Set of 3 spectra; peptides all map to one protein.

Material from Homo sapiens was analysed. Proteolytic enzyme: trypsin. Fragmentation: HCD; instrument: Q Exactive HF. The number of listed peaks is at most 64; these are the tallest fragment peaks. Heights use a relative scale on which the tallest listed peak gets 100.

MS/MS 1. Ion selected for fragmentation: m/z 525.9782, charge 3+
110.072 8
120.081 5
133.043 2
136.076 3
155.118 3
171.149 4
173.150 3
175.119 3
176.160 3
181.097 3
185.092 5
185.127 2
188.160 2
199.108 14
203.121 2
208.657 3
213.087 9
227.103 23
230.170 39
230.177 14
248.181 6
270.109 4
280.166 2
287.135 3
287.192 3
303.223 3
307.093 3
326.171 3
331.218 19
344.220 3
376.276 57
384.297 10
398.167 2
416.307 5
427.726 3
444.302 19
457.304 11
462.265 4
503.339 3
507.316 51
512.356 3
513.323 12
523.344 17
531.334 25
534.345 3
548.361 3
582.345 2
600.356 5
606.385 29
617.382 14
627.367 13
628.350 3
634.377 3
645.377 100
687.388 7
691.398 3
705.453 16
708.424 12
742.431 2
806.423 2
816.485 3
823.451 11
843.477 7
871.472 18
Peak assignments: 376.28 (y1); 507.32 (y2); 606.39 (y3); 705.45 (y4); 331.22 (b1); 444.30 (b2); 531.33 (b3); 645.38 (b4); 742.43 (b5); 871.47 (b6); 816.49 (y5-H2O); 513.32 (b3-H2O); 627.37 (b4-H2O); 628.35 (b4-NH3); 303.22 (a1); 416.31 (a2); 503.34 (a3); 617.38 (a4); 843.48 (a6); 199.11 (internal PE-CO); 227.10 (internal PE); 326.17 (internal PEV); 230.17 (whole tag)
Candidates: {"[+229.1629]-TISNPEVVMK[+229.1629]": "99%"}

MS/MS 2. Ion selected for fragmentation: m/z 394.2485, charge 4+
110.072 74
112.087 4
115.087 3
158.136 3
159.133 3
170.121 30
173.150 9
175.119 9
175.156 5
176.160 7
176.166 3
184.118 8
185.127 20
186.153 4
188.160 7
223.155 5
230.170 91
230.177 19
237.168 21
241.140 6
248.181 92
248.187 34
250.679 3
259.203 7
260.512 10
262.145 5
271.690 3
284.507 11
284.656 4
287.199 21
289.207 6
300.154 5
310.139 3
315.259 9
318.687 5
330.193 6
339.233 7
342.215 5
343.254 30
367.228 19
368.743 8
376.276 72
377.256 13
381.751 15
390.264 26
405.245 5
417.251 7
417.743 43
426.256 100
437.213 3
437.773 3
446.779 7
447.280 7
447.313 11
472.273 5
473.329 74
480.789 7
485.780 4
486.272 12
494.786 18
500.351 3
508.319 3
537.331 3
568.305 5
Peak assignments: 376.28 (y1); 473.33 (y2); 237.17 (y2++); 271.69 (b2++); 368.74 (b4++); 426.26 (b5++); 284.51 (b5+++); 494.79 (b6++); 330.19 (b6+++); 417.25 (b5-H2O++); 417.74 (b5-NH3++); 485.78 (b6-H2O++); 486.27 (b6-NH3++); 310.14 (internal PPD); 110.07 (immonium H); 112.09 (immonium R-NH3); 230.17 (whole tag)
Candidates: {"[+229.1629]-RRPPDHIPK[+229.1629]": "98%"}

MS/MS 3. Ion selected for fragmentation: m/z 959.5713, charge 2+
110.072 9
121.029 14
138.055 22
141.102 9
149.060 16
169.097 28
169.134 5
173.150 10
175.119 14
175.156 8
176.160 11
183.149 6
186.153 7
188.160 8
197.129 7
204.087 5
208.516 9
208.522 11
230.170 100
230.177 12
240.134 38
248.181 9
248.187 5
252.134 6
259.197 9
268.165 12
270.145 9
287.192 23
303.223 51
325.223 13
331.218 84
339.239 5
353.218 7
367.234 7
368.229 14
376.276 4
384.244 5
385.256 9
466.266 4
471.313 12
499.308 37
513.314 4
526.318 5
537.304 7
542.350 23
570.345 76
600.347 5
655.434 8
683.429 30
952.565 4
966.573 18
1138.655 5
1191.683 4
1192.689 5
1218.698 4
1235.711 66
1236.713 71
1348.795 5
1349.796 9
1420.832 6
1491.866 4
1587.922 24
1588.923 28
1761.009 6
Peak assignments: 175.12 (y1); 385.26 (y3); 513.31 (y4); 600.35 (y5); 966.57 (y9); 1138.66 (y11); 1235.71 (y12); 1348.80 (y13); 1587.92 (y16); 331.22 (b1); 499.31 (b3); 570.35 (b4); 683.43 (b5); 952.57 (b8); 368.23 (y3-NH3); 303.22 (a1); 471.31 (a3); 542.35 (a4); 655.43 (a5); 141.10 (internal PA-CO); 169.10 (internal PA); 169.13 (internal PV-CO); 197.13 (internal PV); 240.13 (internal PAA); 252.13 (internal PAT-H2O); 268.17 (internal PVA); 270.15 (internal PAT); 353.22 (internal PAAI); 367.23 (internal PVAV); 466.27 (internal PATPV); 537.30 (internal PATPVA); 230.17 (whole tag); 1236.71 (y12 13C); 1588.92 (y16 13C)
Candidates: {"[+229.1629]-TPAAIPATPVAVSQPIR": "99%"}

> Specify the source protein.
Afadin (AFDN, P55196).